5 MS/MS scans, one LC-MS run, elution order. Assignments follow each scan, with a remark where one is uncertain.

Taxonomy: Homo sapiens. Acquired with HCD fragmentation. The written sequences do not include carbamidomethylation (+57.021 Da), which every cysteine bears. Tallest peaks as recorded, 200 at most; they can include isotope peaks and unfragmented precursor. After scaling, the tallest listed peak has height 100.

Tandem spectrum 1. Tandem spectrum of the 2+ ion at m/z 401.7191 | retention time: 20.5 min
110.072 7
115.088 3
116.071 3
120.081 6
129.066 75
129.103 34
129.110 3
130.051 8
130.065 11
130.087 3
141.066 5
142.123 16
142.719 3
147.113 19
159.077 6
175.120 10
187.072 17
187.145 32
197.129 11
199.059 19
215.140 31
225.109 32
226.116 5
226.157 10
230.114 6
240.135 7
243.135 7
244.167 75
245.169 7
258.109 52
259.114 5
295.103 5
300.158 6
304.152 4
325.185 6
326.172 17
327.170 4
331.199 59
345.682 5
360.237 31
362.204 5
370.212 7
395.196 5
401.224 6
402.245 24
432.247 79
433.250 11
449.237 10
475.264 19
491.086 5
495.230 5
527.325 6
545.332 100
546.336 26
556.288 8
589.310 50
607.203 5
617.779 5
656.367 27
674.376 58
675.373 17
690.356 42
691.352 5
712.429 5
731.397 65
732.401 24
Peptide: AGELTSPK - confident
Mods: none; Elemental formula: C34H59N9O13; Calculated mass: 801.4232 Da; Precursor mass error: +0.5 ppm
Fragment ions: [(129.066, "b2"), (129.103, "y1-H2O"), (130.087, "y1-NH3"), (147.113, "y1"), (159.077, "internal-GE-CO"), (187.072, "internal-GE"), (187.145, "internal-LT-CO"), (197.129, "internal-LT-H2O"), (215.140, "internal-LT"), (226.157, "y2-H2O"), (230.114, "a3"), (243.135, "internal-EL"), (244.167, "y2"), (245.169, "y2 13C"), (258.109, "b3"), (259.114, "b3 13C"), (300.158, "internal-GEL"), (331.199, "y3"), (432.247, "y4"), (433.250, "y4 13C"), (527.325, "y5-H2O"), (545.332, "y5"), (546.336, "y5 13C"), (656.367, "y6-H2O"), (674.376, "y6"), (731.397, "y7"), (732.401, "y7 13C")]

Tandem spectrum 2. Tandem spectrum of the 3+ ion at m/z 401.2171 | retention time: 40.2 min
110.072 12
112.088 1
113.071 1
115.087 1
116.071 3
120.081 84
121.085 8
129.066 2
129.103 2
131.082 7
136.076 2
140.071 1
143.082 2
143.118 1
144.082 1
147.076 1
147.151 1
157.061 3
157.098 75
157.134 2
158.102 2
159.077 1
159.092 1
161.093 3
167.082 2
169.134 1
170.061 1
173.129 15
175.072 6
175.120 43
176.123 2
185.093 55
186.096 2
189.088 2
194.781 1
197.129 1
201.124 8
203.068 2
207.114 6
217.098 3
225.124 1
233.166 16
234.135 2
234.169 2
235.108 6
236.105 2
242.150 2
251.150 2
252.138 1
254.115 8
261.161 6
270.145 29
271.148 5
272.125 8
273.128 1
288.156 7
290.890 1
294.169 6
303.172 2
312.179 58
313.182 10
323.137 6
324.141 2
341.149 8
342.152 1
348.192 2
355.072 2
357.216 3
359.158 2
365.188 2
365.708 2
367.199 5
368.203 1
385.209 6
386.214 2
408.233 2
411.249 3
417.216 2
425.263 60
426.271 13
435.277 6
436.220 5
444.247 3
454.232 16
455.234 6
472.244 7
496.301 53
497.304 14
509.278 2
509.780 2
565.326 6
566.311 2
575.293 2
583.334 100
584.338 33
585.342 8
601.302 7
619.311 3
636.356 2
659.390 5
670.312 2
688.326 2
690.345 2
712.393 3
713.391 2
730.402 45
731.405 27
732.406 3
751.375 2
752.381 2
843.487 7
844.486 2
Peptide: SPSSLFSALHR - confident
Mods: none; Elemental formula: C53H84N16O16; Calculated mass: 1200.6251 Da; Precursor mass error: +3.6 ppm
Fragment ions: [(110.072, "imm(H)"), (112.088, "imm(R-NH3)"), (120.081, "imm(F)"), (121.085, "imm(F) 13C"), (131.082, "internal-SA-CO"), (147.076, "internal-SS-CO"), (157.061, "internal-SS-H2O"), (157.098, "a2"), (158.102, "a2 13C"), (159.077, "internal-SA"), (167.082, "b2-H2O"), (173.129, "internal-SL-CO"), (175.072, "internal-SS"), (175.120, "y1"), (176.123, "y1 13C"), (185.093, "b2"), (186.096, "b2 13C"), (201.124, "internal-SL"), (207.114, "internal-FS-CO"), (217.098, "internal-FS-H2O"), (233.166, "internal-LF-CO"), (234.169, "internal-LF-CO 13C"), (235.108, "internal-FS"), (251.150, "internal-LH"), (254.115, "b3-H2O"), (261.161, "internal-LF"), (270.145, "internal-SSL-H2O"), (271.148, "internal-SSL-H2O 13C"), (272.125, "b3"), (273.128, "b3 13C"), (288.156, "internal-SSL"), (294.169, "y2-H2O"), (312.179, "y2"), (313.182, "y2 13C"), (341.149, "b4-H2O"), (342.152, "b4-H2O 13C"), (348.192, "internal-SLF"), (359.158, "b4"), (365.708, "y6++"), (385.209, "internal-PSSL"), (386.214, "internal-PSSL 13C"), (408.233, "y3-NH3"), (425.263, "y3"), (426.271, "y3 13C"), (444.247, "a5"), (454.232, "b5-H2O"), (455.234, "b5-H2O 13C"), (472.244, "b5"), (496.301, "y4"), (497.304, "y4 13C"), (509.278, "y9++"), (509.780, "y9++ 13C"), (565.326, "y5-H2O"), (566.311, "y5-NH3"), (583.334, "y5"), (584.338, "y5 13C"), (585.342, "y5 13C2"), (601.302, "b6-H2O"), (619.311, "b6"), (688.326, "b7-H2O"), (712.393, "y6-H2O"), (713.391, "y6-H2O 13C"), (730.402, "y6"), (731.405, "y6 13C"), (732.406, "y6 13C2"), (843.487, "y7"), (844.486, "y7 13C")]

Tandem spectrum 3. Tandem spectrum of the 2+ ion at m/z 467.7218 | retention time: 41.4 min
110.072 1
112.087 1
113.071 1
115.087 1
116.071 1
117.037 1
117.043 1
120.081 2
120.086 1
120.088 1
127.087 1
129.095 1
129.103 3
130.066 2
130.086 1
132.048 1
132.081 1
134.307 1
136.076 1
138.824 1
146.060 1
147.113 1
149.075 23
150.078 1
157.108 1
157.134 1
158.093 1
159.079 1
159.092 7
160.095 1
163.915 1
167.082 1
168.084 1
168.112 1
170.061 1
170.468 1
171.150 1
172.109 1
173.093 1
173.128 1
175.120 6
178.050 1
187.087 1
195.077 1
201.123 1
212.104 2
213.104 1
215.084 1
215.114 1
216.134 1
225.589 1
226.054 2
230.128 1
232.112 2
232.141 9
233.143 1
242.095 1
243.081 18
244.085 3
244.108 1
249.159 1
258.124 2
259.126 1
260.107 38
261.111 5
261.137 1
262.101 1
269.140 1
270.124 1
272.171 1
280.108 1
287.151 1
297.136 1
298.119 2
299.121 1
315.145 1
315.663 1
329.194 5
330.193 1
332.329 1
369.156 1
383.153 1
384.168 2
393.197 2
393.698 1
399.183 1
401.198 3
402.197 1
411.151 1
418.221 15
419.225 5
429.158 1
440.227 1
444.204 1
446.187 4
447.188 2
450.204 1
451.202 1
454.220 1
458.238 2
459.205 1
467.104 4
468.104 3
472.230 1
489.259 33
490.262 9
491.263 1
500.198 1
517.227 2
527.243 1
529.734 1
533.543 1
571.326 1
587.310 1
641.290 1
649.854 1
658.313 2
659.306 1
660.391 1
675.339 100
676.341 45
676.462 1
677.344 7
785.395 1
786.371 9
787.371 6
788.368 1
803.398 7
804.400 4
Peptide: MQWAWGR - confident
Mods: none; Elemental formula: C43H59N13O9S; Calculated mass: 933.4279 Da; Precursor mass error: +1.2 ppm
Fragment ions: [(112.087, "imm(R-NH3)"), (157.108, "y1-H2O"), (158.093, "y1-NH3"), (159.092, "imm(W)"), (160.095, "imm(W) 13C"), (175.120, "y1"), (215.114, "y2-NH3"), (230.128, "internal-WA-CO"), (232.112, "a2"), (232.141, "y2"), (233.143, "y2 13C"), (242.095, "b2-H2O"), (243.081, "b2-NH3"), (244.085, "b2-NH3 13C"), (244.108, "internal-WG"), (258.124, "internal-WA"), (259.126, "internal-WA 13C"), (260.107, "b2"), (261.111, "b2 13C"), (287.151, "internal-QW-CO"), (315.145, "internal-QW"), (401.198, "y3-NH3"), (418.221, "y3"), (419.225, "y3 13C"), (429.158, "b3-NH3"), (444.204, "internal-WAW"), (446.187, "b3"), (447.188, "b3 13C"), (459.205, "parent-NH3++"), (472.230, "y4-NH3"), (489.259, "y4"), (490.262, "y4 13C"), (491.263, "y4 13C2"), (500.198, "b4-NH3"), (517.227, "b4"), (658.313, "y5-NH3"), (675.339, "y5"), (676.341, "y5 13C"), (677.344, "y5 13C2"), (786.371, "y6-NH3"), (787.371, "y6-NH3 13C"), (788.368, "y6-NH3 13C2"), (803.398, "y6"), (804.400, "y6 13C")]

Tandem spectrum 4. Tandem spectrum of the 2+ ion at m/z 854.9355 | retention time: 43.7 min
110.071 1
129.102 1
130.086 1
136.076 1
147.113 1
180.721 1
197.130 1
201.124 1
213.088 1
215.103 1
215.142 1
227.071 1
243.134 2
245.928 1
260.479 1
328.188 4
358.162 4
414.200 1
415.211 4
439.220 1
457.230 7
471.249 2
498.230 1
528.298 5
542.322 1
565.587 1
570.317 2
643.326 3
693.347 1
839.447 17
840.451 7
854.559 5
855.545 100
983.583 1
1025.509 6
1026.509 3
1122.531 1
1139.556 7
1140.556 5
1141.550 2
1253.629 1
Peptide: VDIELNGEPVDLHMK - confident
Mods: none; Elemental formula: C74H121N19O25S; Calculated mass: 1707.8502 Da; Precursor mass error: +3.7 ppm
Fragment ions: [(110.071, "imm(H)"), (129.102, "y1-H2O"), (130.086, "y1-NH3"), (147.113, "y1"), (197.130, "internal-PV"), (215.103, "b2"), (243.134, "internal-IE"), (328.188, "b3"), (358.162, "internal-DIE"), (414.200, "internal-ELNG"), (415.211, "y3"), (439.220, "b4-H2O"), (457.230, "b4"), (471.249, "internal-DIEL"), (528.298, "y4"), (542.322, "a5"), (570.317, "b5"), (643.326, "y5"), (839.447, "y7"), (840.451, "y7 13C"), (1025.509, "y9"), (1026.509, "y9 13C"), (1122.531, "y10-NH3"), (1139.556, "y10"), (1140.556, "y10 13C"), (1141.550, "y10 13C2")]

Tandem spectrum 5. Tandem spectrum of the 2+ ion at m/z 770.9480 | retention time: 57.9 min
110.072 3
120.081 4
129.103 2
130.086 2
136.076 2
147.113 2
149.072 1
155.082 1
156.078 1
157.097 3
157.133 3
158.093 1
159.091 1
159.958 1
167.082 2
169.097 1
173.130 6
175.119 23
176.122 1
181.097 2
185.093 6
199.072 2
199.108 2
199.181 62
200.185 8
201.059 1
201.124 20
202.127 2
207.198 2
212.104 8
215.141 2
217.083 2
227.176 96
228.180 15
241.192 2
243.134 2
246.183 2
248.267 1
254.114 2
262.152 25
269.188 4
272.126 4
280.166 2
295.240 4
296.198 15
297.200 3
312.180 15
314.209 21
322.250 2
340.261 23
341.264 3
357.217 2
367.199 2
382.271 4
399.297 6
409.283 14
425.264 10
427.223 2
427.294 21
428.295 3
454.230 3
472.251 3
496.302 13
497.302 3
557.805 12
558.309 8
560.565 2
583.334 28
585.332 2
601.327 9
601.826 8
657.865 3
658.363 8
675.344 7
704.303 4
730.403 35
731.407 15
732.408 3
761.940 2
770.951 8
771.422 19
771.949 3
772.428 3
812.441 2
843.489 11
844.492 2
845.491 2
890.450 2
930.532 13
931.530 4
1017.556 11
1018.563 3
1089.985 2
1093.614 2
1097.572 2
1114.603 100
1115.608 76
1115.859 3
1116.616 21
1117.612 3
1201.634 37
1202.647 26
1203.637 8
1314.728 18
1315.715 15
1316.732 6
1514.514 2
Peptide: ILLSPSSLFSALHR - possible or LLLSPSSLFSALHR - possible
These differ only by I and L, which have the same mass.
Fragment ions, assuming the first: [(110.072, "imm(H)"), (120.081, "imm(F)"), (157.097, "internal-SP-CO"), (158.093, "y1-NH3"), (167.082, "internal-SP-H2O"), (173.130, "internal-LS-CO"), (175.119, "y1"), (176.122, "y1 13C"), (185.093, "internal-SP"), (199.181, "a2"), (200.185, "a2 13C"), (201.124, "internal-LS"), (202.127, "internal-LS 13C"), (227.176, "b2"), (228.180, "b2 13C"), (254.114, "internal-SPS-H2O"), (272.126, "internal-SPS"), (296.198, "internal-LLS-H2O"), (297.200, "internal-LLS-H2O 13C"), (312.180, "y2"), (314.209, "internal-LLS"), (322.250, "b3-H2O"), (340.261, "b3"), (341.264, "b3 13C"), (399.297, "a4"), (409.283, "b4-H2O"), (425.264, "y3"), (427.294, "b4"), (428.295, "b4 13C"), (496.302, "y4"), (497.302, "y4 13C"), (557.805, "y10++"), (558.309, "y10++ 13C"), (583.334, "y5"), (601.327, "y11++"), (601.826, "y11++ 13C"), (657.865, "y12++"), (730.403, "y6"), (731.407, "y6 13C"), (732.408, "y6 13C2"), (761.940, "parent-H2O++"), (770.951, "parent++"), (843.489, "y7"), (844.492, "y7 13C"), (845.491, "y7 13C2"), (930.532, "y8"), (931.530, "y8 13C"), (1017.556, "y9"), (1018.563, "y9 13C"), (1097.572, "y10-NH3"), (1114.603, "y10"), (1115.608, "y10 13C"), (1116.616, "y10 13C2"), (1117.612, "y10 13C3"), (1201.634, "y11"), (1202.647, "y11 13C"), (1314.728, "y12")]